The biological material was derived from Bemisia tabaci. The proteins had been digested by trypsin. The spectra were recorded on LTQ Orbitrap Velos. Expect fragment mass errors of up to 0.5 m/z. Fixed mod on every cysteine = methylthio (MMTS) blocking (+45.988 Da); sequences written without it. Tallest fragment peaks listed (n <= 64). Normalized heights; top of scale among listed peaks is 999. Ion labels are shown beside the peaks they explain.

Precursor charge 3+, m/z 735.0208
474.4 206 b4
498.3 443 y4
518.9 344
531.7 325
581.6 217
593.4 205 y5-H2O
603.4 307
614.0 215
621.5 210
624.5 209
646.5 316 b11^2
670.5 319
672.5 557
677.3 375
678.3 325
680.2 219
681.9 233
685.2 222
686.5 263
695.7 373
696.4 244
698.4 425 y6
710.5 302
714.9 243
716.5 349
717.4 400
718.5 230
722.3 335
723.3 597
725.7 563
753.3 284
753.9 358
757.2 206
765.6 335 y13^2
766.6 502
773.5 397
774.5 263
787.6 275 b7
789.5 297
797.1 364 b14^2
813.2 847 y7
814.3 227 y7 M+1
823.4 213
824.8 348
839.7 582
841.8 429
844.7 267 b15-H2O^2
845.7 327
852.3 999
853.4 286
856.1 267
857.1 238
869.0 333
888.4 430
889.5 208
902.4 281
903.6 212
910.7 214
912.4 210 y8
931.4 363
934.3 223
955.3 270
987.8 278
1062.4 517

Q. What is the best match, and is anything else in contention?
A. (-17.03)-QHKPSIIFIDEVDSLCSSR
Assignment confidence: 0.99
Other contenders: none